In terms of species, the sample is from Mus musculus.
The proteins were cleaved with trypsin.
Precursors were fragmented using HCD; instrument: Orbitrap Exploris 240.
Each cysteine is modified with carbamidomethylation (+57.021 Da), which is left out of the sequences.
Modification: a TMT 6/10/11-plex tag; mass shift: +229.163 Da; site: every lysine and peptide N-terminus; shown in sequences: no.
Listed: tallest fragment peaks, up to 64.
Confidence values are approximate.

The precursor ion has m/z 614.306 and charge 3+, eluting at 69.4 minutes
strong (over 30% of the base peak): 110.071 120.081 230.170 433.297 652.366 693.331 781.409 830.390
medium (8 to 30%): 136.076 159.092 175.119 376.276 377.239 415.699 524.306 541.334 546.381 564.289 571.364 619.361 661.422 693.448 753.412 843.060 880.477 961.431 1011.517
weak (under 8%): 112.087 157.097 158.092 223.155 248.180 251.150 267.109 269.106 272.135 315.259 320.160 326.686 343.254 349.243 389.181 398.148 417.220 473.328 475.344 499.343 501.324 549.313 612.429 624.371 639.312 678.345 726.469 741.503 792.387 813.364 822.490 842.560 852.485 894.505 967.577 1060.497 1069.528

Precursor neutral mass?
Subtract 1.00728 from the m/z and multiply the result by 3: 1839.896 Da.

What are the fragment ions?
175.12 y1
417.22 y3
564.29 y4
693.33 y5
830.39 y6
415.70 y6^2
961.43 y7
1060.50 y8
377.24 b1
524.31 b2
652.37 b3
781.41 b4
880.48 b5
1011.52 b6
639.31 b8^2
158.09 y1-NH3
272.14 y2-NH3
813.36 y6-NH3
349.24 a1
624.37 a3
753.41 a4
852.49 a5
267.11 int HE
269.11 int MH
398.15 int MHE
110.07 immonium H
112.09 immonium R-NH3
120.08 immonium F
230.17 tag ion

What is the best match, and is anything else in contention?
FFQEVMHEFQNR [99%]

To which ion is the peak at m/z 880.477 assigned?
m/z 880.477 represents b5, namely the first 5 residues (FFQEV), charge 1+.

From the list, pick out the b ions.
b1, b2, b3, b4, b5, b6 and b8.